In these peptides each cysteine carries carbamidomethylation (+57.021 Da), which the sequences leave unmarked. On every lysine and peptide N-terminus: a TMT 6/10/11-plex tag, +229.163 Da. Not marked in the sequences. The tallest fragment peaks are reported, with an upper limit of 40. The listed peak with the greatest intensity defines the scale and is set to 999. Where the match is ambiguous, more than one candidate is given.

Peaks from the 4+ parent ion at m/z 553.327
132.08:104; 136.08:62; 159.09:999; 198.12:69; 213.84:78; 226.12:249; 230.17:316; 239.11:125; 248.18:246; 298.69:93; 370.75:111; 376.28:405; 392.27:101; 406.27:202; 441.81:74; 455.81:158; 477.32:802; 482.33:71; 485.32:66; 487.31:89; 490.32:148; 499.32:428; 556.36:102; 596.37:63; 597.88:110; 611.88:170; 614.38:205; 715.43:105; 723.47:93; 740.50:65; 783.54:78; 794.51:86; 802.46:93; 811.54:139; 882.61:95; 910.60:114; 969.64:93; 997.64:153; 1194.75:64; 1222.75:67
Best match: RIIQAVSPQWSTHTK (confident, 99%)
PTMs: only the fixed ones | Monoisotopic mass: 2209.2737 Da | Cleavages seen: 10 of 14 | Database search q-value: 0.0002 | From protein: Somatomedin-B and thrombospondin type-1 domain-containing protein (Sbspon, Q3UPR9) | Residues: 150-164 | Species: Mus musculus
Interpreted peaks:
m/z 159.09: imm. W
m/z 477.32: y_2
m/z 499.32: b_7++
m/z 376.28: y_1
m/z 230.17: tag ion
m/z 226.12: PQ internal
m/z 614.38: y_3
m/z 406.27: b_5++
m/z 611.88: b_9++
m/z 455.81: b_6++
m/z 997.64: b_7
m/z 490.32: b_7-H2O++
m/z 811.54: b_5
m/z 239.11: TH internal
m/z 910.60: b_6
m/z 370.75: b_4++
m/z 715.43: y_4
m/z 882.61: a_6
m/z 723.47: b_4-NH3
m/z 298.69: y_3-H2O++
m/z 969.64: a_7
m/z 802.46: y_5
m/z 794.51: b_5-NH3
m/z 783.54: a_5
m/z 482.33: b_2-NH3
m/z 198.12: PQ-CO internal
m/z 1222.75: b_9
m/z 740.50: b_4
m/z 1194.75: a_9
m/z 596.37: y_3-H2O

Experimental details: The sample was sourced from Mus musculus. Conditions of this sample: run type: fraction series; material: hippocampus; time: 12 months of age; extract: RIPA-insoluble fraction (8 M urea, 2% SDS); tmt mix: wild type and N40K transgenic; fraction: 33. Proteolysis was carried out with trypsin. MS2 spectra: HCD, acquired on Q Exactive HF.